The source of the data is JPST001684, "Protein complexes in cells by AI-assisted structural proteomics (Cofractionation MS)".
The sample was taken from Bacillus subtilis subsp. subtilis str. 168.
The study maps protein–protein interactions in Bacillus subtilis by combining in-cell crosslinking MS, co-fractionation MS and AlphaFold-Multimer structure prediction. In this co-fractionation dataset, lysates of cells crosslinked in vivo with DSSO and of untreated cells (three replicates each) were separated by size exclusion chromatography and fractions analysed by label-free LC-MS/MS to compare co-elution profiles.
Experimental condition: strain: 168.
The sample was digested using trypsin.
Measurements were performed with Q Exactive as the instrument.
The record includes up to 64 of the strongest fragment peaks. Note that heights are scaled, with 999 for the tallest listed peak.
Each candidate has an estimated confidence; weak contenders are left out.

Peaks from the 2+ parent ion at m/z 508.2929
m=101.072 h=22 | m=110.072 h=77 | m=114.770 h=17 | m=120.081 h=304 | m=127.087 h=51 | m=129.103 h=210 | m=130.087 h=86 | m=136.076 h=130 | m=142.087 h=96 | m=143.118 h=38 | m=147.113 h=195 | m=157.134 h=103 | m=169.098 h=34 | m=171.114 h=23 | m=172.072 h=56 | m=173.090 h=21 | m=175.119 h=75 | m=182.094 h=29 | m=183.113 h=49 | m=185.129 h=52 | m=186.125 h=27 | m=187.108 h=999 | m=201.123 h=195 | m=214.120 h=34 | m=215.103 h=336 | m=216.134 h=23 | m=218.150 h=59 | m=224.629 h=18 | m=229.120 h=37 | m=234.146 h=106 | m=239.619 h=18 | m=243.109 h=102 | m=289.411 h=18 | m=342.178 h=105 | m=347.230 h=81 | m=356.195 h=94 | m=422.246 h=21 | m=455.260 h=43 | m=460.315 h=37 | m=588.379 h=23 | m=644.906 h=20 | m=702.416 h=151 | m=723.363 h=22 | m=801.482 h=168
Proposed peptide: DVVNQIISK 99%
Modifications: none; Monoisotopic mass: 1014.5710 Da; Explained intensity: 70%; Protein: Uncharacterized protein YfjC (yfjC, O31556); Position in protein: 247-255; Organism: Bacillus subtilis; Order not fixed by the main ion series: D1-V2
Labelled peaks:
- 147.113: y(1)
- 234.146: y(2)
- 347.230: y(3)
- 460.315: y(4)
- 588.379: y(5)
- 702.416: y(6)
- 801.482: y(7)
- 215.103: b(2)
- 129.103: y(1)-H2O
- 130.087: y(1)-NH3
- 216.134: y(2)-H2O
- 187.108: a(2)
- 183.113: int IS-H2O
- 186.125: int VN-CO
- 201.123: int IS
- 214.120: int VN
- 243.109: int NQ
- 342.178: int VNQ
- 356.195: int NQI
- 455.260: int VNQI
- 101.072: Q immonium